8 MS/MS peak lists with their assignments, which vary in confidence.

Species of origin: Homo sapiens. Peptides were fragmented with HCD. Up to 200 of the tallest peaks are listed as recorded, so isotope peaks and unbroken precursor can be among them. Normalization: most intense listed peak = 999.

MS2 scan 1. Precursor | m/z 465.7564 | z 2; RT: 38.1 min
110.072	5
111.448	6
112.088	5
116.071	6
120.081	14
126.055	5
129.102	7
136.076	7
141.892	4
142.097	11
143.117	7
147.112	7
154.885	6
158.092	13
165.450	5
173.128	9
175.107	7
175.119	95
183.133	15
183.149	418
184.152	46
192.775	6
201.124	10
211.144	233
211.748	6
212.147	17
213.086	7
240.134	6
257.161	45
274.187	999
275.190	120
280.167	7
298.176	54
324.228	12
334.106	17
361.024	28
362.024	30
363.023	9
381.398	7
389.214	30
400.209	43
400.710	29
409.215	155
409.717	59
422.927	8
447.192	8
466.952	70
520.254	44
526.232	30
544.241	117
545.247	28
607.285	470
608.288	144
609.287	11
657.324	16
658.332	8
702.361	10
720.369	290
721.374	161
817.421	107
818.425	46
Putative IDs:
* LPLSMDVR | almost certain, 99%
Modifications: none; Error: -2.4 ppm; Bond coverage: 7 of 7; Precursor neutral mass: 929.498 Da; Order not shown by the fragments: none
Peak annotations: 175.119 = y1; 274.187 = y2; 389.214 = y3; 520.254 = y4; 607.285 = y5; 720.369 = y6; 817.421 = y7; 409.215 = y7^2; 211.144 = b2; 324.228 = b3; 657.324 = b6; 158.092 = y1-NH3; 257.161 = y2-NH3; 702.361 = y6-H2O; 400.209 = y7-H2O^2; 183.149 = a2; 173.128 = internal LS-CO; 201.124 = internal LS; 280.167 = internal PLS-H2O; 298.176 = internal PLS; 334.106 = internal SMD; 447.192 = internal LSMD; 544.241 = internal PLSMD; 112.088 = Imm-R-NH3; 184.152 = a2 M+1; 212.147 = b2 M+1; 275.190 = y2 M+1; 400.710 = y7-H2O^2 M+1; 409.717 = y7^2 M+1; 545.247 = internal PLSMD M+1; 608.288 = y5 M+1; 609.287 = y5 M+2; 658.332 = b6 M+1; 721.374 = y6 M+1; 818.425 = y7 M+1

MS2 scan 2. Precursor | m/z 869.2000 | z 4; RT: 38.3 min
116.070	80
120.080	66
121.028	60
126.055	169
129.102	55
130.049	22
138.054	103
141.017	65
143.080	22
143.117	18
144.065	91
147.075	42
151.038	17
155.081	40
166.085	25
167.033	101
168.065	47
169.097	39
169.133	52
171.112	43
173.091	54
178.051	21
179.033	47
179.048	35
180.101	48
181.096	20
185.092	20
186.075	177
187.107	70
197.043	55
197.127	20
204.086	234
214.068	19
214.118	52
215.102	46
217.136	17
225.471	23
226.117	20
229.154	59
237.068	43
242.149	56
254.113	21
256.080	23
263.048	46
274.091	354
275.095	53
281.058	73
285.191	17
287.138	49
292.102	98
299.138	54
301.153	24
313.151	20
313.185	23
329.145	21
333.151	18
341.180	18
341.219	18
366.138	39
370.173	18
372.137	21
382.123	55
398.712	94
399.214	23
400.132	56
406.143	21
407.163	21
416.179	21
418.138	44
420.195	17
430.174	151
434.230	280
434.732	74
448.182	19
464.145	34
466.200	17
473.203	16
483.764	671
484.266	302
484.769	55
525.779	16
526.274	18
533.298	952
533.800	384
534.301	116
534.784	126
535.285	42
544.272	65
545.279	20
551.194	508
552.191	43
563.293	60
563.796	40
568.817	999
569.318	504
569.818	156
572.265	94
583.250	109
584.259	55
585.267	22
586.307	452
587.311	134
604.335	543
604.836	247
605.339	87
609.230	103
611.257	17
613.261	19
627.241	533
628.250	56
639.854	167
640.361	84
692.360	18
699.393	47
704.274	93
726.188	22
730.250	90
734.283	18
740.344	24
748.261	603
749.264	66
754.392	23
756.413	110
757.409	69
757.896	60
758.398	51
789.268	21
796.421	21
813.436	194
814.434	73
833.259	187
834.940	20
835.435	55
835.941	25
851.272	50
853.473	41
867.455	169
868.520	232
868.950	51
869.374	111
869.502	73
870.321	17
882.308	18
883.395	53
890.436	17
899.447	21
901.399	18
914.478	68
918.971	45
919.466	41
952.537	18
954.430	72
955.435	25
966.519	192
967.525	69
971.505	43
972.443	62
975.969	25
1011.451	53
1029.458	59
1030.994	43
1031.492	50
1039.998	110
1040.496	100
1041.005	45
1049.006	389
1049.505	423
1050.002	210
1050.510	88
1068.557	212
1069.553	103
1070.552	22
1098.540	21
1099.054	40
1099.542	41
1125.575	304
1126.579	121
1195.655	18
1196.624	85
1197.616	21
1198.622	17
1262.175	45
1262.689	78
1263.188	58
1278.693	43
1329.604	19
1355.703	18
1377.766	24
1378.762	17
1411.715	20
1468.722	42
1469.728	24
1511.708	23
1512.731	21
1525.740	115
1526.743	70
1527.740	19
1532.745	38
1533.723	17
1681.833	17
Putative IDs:
* [Acetyl]-AASKPVEAAVVAAAVPSSGSGVGGGGTAGPGTGGLPRWQ | almost certain, 99%
Modifications: acetylation on the N-terminus; Error: +0.3 ppm; Bond coverage: 24 of 38; Precursor neutral mass: 3472.771 Da; Order not shown by the fragments: A1-A2, S3-A8, P16-S20, G21-V22, G25-T27, P36-R37
Peak annotations: 147.075 = y1; 333.151 = y2; 586.307 = y4; 699.393 = y5; 756.413 = y6; 813.436 = y7; 914.478 = y8; 971.505 = y9; 1068.557 = y10; 534.784 = y10^2; 1125.575 = y11; 563.293 = y11^2; 1196.624 = y12; 1411.715 = y15; 1468.722 = y16; 1525.740 = y17; 1681.833 = y19; 1049.006 = y24^2; 1098.540 = y25^2; 185.092 = b2; 796.421 = b8; 398.712 = b8^2; 867.455 = b9; 434.230 = b9^2; 966.519 = b10; 483.764 = b10^2; 533.298 = b11^2; 568.817 = b12^2; 604.335 = b13^2; 1278.693 = b14; 639.854 = b14^2; 1377.766 = b15; 130.049 = y1-NH3; 525.779 = y10-H2O^2; 526.274 = y10-NH3^2; 1039.998 = y24-H2O^2; 254.113 = b3-H2O; 143.080 = internal AA; 143.117 = internal AV-CO; 155.081 = internal GP; 169.133 = internal PV-CO; 171.112 = internal AV; 173.091 = internal TA; 197.127 = internal PV; 214.118 = internal AAA; 226.117 = internal AGP; 242.149 = internal AAV; 313.151 = internal GPGT; 313.185 = internal SKP; 329.145 = internal PSSG; 341.219 = internal AAVV; 370.173 = internal PGTGG; 399.214 = b8^2 M+1; 434.732 = b9^2 M+1; 484.266 = b10^2 M+1; 484.769 = b10^2 M+2; 533.800 = b11^2 M+1; 534.301 = b11^2 M+2; 535.285 = y10^2 M+1; 563.796 = y11^2 M+1; 569.318 = b12^2 M+1; 569.818 = b12^2 M+2; 587.311 = y4 M+1; 604.836 = b13^2 M+1; 605.339 = b13^2 M+2; 640.361 = b14^2 M+1; 757.409 = y6 M+1; 814.434 = y7 M+1; 967.525 = b10 M+1; 1040.496 = y24-H2O^2 M+1; 1041.005 = y24-H2O^2 M+2; 1049.505 = y24^2 M+1; 1050.002 = y24^2 M+2; 1050.510 = y24^2 M+3; 1069.553 = y10 M+1; 1070.552 = y10 M+2; 1126.579 = y11 M+1; 1378.762 = b15 M+1; 1469.728 = y16 M+1; 1526.743 = y17 M+1; 1527.740 = y17 M+2

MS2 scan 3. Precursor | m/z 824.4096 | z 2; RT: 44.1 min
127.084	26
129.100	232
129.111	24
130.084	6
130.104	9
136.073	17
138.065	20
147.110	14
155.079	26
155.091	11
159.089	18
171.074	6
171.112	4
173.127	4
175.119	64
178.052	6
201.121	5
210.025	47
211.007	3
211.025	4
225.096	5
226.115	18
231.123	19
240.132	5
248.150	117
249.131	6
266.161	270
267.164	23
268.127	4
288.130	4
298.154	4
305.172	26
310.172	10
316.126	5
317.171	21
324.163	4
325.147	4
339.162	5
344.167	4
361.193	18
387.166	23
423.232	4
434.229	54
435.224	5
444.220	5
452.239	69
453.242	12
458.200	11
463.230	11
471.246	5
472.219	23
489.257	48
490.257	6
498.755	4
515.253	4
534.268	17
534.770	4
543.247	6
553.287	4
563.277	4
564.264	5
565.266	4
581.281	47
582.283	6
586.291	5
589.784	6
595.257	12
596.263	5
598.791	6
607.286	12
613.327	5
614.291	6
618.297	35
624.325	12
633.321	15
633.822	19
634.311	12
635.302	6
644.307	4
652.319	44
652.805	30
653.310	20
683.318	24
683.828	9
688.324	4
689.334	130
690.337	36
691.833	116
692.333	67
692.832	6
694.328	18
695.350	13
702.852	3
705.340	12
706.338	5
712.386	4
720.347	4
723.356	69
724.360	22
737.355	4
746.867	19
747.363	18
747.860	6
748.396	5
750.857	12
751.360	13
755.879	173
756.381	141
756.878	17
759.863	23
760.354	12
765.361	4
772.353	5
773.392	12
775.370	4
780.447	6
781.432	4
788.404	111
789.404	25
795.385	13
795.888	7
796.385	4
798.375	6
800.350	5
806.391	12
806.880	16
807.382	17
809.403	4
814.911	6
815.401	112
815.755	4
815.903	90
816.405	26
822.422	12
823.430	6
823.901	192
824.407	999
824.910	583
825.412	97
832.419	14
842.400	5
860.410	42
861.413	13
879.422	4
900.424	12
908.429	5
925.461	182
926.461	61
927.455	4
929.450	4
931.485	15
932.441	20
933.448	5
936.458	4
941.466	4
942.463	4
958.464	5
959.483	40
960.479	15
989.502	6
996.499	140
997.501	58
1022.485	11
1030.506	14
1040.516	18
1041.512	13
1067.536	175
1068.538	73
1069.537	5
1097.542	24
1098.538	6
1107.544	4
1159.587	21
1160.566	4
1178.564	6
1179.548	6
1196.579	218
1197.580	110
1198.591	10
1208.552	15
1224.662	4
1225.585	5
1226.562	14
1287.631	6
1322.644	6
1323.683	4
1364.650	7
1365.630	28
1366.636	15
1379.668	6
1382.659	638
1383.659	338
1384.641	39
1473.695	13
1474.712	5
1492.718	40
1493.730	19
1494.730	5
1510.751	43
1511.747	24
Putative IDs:
* HKWEAAHVAEQWR | almost certain, 99%
Modifications: none; Error: -1.2 ppm; Bond coverage: 12 of 12; Precursor neutral mass: 1646.805 Da; Order not shown by the fragments: none
Peak annotations: 175.119 = y1; 361.193 = y2; 489.257 = y3; 618.297 = y4; 689.334 = y5; 788.404 = y6; 925.461 = y7; 463.230 = y7^2; 996.499 = y8; 498.755 = y8^2; 1067.536 = y9; 534.268 = y9^2; 1196.579 = y10; 598.791 = y10^2; 1382.659 = y11; 691.833 = y11^2; 1510.751 = y12; 755.879 = y12^2; 266.161 = b2; 452.239 = b3; 581.281 = b4; 652.319 = b5; 723.356 = b6; 860.410 = b7; 959.483 = b8; 1287.631 = b11; 1473.695 = b12; 737.355 = b12^2; 344.167 = y2-NH3; 471.246 = y3-H2O; 908.429 = y7-NH3; 1178.564 = y10-H2O; 1179.548 = y10-NH3; 589.784 = y10-H2O^2; 1364.650 = y11-H2O; 1365.630 = y11-NH3; 683.318 = y11-NH3^2; 746.867 = y12-H2O^2; 248.150 = b2-H2O; 249.131 = b2-NH3; 434.229 = b3-H2O; 634.311 = b5-H2O; 705.340 = b6-H2O; 842.400 = b7-H2O; 941.466 = b8-H2O; 553.287 = a4; 624.325 = a5; 832.419 = a7; 931.485 = a8; 815.401 = prec-H2O^2; 824.407 = prec^2; 171.112 = internal VA; 387.166 = internal WEA; 444.220 = internal KWE; 458.200 = internal WEAA; 159.089 = Imm-W; 267.164 = b2 M+1; 453.242 = b3 M+1; 490.257 = y3 M+1; 534.770 = y9^2 M+1; 582.283 = b4 M+1; 690.337 = y5 M+1; 692.333 = y11^2 M+1; 692.832 = y11^2 M+2; 706.338 = b6-H2O M+1; 724.360 = b6 M+1; 747.363 = y12-H2O^2 M+1; 747.860 = y12-H2O^2 M+2; 756.381 = y12^2 M+1; 756.878 = y12^2 M+2; 789.404 = y6 M+1; 815.903 = prec-H2O^2 M+1; 816.405 = prec-H2O^2 M+2; 824.910 = prec^2 M+1; 825.412 = prec^2 M+2; 861.413 = b7 M+1; 926.461 = y7 M+1; 942.463 = b8-H2O M+1; 960.479 = b8 M+1; 997.501 = y8 M+1; 1068.538 = y9 M+1; 1069.537 = y9 M+2; 1197.580 = y10 M+1; 1198.591 = y10 M+2; 1366.636 = y11-NH3 M+1; 1383.659 = y11 M+1; 1511.747 = y12 M+1

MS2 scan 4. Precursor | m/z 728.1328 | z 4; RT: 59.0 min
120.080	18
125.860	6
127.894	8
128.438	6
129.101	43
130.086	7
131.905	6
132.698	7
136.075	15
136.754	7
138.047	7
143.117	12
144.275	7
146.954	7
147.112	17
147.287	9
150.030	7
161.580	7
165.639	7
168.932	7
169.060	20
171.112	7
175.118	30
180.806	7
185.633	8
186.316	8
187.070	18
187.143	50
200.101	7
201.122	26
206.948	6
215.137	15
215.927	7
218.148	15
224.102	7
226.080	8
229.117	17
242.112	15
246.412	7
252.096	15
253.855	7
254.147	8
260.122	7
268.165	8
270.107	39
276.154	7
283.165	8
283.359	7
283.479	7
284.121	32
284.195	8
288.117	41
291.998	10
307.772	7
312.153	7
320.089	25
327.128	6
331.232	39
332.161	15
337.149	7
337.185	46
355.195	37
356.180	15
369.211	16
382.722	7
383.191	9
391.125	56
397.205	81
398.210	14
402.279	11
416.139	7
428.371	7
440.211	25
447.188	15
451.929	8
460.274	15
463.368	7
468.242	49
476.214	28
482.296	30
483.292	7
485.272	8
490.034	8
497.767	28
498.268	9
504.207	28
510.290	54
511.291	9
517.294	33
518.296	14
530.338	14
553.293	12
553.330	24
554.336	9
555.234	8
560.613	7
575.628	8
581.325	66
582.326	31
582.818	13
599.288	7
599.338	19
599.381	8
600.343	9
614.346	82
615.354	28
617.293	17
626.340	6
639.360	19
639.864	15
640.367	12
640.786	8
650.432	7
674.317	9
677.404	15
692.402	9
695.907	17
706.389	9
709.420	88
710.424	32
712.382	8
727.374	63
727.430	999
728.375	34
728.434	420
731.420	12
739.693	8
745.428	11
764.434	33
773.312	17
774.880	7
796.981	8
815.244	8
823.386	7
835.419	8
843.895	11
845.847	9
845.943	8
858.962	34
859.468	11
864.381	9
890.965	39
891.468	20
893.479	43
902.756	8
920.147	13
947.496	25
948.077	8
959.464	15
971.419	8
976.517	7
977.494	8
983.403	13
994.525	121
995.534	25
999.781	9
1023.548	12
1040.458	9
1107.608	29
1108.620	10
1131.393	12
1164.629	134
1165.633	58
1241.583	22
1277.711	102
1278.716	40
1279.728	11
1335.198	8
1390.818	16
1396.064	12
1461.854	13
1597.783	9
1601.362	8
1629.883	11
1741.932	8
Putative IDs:
* TAGLDMREGTIGDMAILGITESFQVKR | highly likely, 90%
Modifications: none; Error: +8.0 ppm; Bond coverage: 12 of 26; Precursor neutral mass: 2908.502 Da; Order not shown by the fragments: T1-M14, V25-K26
Peak annotations: 175.118 = y1; 402.279 = y3; 530.338 = y4; 677.404 = y5; 764.434 = y6; 382.722 = y6^2; 893.479 = y7; 994.525 = y8; 497.767 = y8^2; 1107.608 = y9; 1164.629 = y10; 582.818 = y10^2; 1277.711 = y11; 639.360 = y11^2; 695.907 = y12^2; 731.420 = y13^2; 976.517 = y8-H2O; 977.494 = y8-NH3; 845.943 = y15-NH3^2; 440.211 = b5-H2O; 270.107 = internal EGT-H2O; 284.195 = internal ILG; 288.117 = internal EGT; 120.080 = Imm-F; 498.268 = y8^2 M+1; 639.864 = y11^2 M+1; 640.367 = y11^2 M+2; 995.534 = y8 M+1; 1108.620 = y9 M+1; 1165.633 = y10 M+1; 1278.716 = y11 M+1; 1279.728 = y11 M+2

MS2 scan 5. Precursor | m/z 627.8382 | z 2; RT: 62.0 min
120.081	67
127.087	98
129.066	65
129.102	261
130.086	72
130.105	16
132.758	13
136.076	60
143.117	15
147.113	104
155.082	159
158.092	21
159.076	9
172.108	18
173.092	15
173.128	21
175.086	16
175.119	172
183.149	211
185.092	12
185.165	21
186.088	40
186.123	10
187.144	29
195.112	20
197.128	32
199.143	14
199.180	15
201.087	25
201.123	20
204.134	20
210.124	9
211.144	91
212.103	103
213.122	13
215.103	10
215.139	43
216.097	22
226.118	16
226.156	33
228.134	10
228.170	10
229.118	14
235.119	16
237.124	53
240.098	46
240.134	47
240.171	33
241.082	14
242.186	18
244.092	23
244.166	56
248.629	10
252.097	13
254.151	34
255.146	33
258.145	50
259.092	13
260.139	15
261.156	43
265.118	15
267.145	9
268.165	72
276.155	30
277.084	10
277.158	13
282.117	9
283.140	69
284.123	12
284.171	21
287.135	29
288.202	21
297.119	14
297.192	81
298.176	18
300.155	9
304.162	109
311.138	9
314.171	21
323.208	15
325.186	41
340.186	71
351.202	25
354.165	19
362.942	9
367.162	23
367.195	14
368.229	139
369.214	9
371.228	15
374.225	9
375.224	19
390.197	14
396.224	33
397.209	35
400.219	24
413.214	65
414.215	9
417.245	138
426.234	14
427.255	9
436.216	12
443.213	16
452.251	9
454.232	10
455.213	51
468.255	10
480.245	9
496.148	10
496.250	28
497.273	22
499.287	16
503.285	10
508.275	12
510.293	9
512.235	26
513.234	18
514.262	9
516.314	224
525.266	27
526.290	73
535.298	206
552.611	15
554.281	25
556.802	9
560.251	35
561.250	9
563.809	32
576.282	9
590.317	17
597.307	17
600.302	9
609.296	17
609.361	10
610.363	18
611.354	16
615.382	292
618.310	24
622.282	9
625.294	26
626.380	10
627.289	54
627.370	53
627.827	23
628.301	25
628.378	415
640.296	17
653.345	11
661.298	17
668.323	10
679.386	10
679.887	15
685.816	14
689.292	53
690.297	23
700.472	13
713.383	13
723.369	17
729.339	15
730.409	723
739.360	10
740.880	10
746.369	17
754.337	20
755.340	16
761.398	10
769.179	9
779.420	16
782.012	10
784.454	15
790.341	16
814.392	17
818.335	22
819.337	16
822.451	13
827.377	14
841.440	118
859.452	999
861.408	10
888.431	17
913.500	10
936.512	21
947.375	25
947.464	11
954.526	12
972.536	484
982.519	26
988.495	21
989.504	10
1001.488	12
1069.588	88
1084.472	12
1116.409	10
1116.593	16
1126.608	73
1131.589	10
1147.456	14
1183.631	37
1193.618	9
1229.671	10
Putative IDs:
* AGGPLEDVVIER | almost certain, 99%
Modifications: none; Error: +0.2 ppm; Bond coverage: 11 of 11; Precursor neutral mass: 1253.662 Da; Order not shown by the fragments: none
Peak annotations: 175.119 = y1; 304.162 = y2; 417.245 = y3; 516.314 = y4; 615.382 = y5; 730.409 = y6; 859.452 = y7; 972.536 = y8; 1069.588 = y9; 535.298 = y9^2; 1126.608 = y10; 563.809 = y10^2; 1183.631 = y11; 129.066 = b2; 186.088 = b3; 283.140 = b4; 396.224 = b5; 525.266 = b6; 640.296 = b7; 739.360 = b8; 287.135 = y2-NH3; 400.219 = y3-NH3; 499.287 = y4-NH3; 713.383 = y6-NH3; 841.440 = y7-H2O; 954.526 = y8-H2O; 526.290 = y9-H2O^2; 622.282 = b7-H2O; 158.092 = a3; 255.146 = a4; 368.229 = a5; 497.273 = a6; 127.087 = internal GP-CO; 155.082 = internal GP; 183.149 = internal PL-CO; 199.143 = internal VV; 211.144 = internal PL; 212.103 = internal GGP; 215.103 = internal DV; 268.165 = internal GPL; 314.171 = internal DVV; 325.186 = internal GGPL; 340.186 = internal PLE; 397.209 = internal GPLE; 427.255 = internal DVVI; 443.213 = internal EDVV; 455.213 = internal PLED; 554.281 = internal PLEDV

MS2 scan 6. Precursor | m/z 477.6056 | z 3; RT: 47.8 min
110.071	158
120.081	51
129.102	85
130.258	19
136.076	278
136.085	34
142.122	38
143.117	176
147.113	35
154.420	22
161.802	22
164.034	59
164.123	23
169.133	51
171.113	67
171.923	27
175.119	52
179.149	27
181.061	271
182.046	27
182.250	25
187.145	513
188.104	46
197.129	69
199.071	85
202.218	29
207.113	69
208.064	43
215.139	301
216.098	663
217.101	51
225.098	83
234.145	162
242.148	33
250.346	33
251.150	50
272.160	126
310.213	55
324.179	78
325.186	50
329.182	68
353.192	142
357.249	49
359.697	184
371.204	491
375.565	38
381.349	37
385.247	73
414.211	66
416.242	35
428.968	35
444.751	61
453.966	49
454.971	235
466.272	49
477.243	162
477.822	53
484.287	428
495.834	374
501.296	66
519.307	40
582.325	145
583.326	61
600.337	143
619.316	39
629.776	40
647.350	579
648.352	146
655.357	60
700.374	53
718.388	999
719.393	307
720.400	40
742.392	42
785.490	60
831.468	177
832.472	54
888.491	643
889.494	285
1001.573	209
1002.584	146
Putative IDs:
* SQLTLGIAYLHSK | almost certain, 99%
Modifications: none; Error: +1.4 ppm; Bond coverage: 11 of 12; Precursor neutral mass: 1429.795 Da; Order not shown by the fragments: S1-Q2
Peak annotations: 147.113 = y1; 234.145 = y2; 371.204 = y3; 484.287 = y4; 647.350 = y5; 324.179 = y5^2; 718.388 = y6; 359.697 = y6^2; 831.468 = y7; 416.242 = y7^2; 888.491 = y8; 444.751 = y8^2; 1001.573 = y9; 501.296 = y9^2; 216.098 = b2; 329.182 = b3; 600.337 = b6; 129.102 = y1-H2O; 353.192 = y3-H2O; 466.272 = y4-H2O; 700.374 = y6-H2O; 199.071 = b2-NH3; 582.325 = b6-H2O; 188.104 = a2; 143.117 = internal LG-CO; 171.113 = internal LG; 187.145 = internal LT-CO; 197.129 = internal LT-H2O; 215.139 = internal LT; 225.098 = internal HS; 242.148 = internal QL; 251.150 = internal LH; 272.160 = internal TLG; 385.247 = internal LTLG; 414.211 = internal YLH; 110.071 = Imm-H; 136.076 = Imm-Y; 217.101 = b2 M+1; 583.326 = b6-H2O M+1; 648.352 = y5 M+1; 719.393 = y6 M+1; 720.400 = y6 M+2; 832.472 = y7 M+1; 889.494 = y8 M+1; 1002.584 = y9 M+1

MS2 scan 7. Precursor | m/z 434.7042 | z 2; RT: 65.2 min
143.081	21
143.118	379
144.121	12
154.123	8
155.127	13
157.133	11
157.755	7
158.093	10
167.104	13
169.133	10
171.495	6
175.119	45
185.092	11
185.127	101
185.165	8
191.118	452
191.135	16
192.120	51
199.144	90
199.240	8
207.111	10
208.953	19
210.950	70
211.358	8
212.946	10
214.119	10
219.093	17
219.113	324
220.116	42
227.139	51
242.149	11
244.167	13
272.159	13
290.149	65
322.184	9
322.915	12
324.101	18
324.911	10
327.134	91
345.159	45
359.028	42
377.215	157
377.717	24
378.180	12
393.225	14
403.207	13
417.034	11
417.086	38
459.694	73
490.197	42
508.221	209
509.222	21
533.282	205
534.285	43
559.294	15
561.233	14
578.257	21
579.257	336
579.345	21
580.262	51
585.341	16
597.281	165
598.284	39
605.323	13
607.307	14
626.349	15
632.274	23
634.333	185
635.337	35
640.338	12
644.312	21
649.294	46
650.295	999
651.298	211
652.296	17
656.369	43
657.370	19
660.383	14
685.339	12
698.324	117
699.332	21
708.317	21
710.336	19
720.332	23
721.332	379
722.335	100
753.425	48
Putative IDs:
* FAAAMSDR | almost certain, 98%
Modifications: none; Error: +3.4 ppm; Bond coverage: 6 of 7; Precursor neutral mass: 867.394 Da; Order not shown by the fragments: M5-S6
Peak annotations: 175.119 = y1; 508.221 = y4; 650.295 = y6; 721.332 = y7; 219.113 = b2; 290.149 = b3; 579.257 = b6; 158.093 = y1-NH3; 632.274 = y6-H2O; 191.118 = a2; 143.081 = internal AA; 214.119 = internal AAA; 345.159 = internal AAAM; 192.120 = a2 M+1; 220.116 = b2 M+1; 509.222 = y4 M+1; 580.262 = b6 M+1; 651.298 = y6 M+1; 652.296 = y6 M+2; 722.335 = y7 M+1

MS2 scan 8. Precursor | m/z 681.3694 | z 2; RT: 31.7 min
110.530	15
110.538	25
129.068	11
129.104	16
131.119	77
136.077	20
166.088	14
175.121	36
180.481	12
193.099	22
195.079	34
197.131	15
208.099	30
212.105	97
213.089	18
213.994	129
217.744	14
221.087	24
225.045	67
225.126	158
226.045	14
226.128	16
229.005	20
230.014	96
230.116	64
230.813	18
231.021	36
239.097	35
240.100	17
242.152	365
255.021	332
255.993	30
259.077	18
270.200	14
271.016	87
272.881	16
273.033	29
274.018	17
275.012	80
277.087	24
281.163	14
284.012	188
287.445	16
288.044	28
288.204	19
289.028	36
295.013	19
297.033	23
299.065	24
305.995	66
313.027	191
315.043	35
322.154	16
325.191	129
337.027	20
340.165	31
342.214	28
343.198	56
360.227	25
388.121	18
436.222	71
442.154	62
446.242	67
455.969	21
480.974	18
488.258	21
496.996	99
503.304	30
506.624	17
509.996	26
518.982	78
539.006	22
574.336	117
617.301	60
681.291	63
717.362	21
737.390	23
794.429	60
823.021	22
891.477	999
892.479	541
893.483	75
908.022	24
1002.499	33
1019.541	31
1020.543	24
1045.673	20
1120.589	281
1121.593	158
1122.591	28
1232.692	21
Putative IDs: no confident match
Precursor neutral mass: 1360.724 Da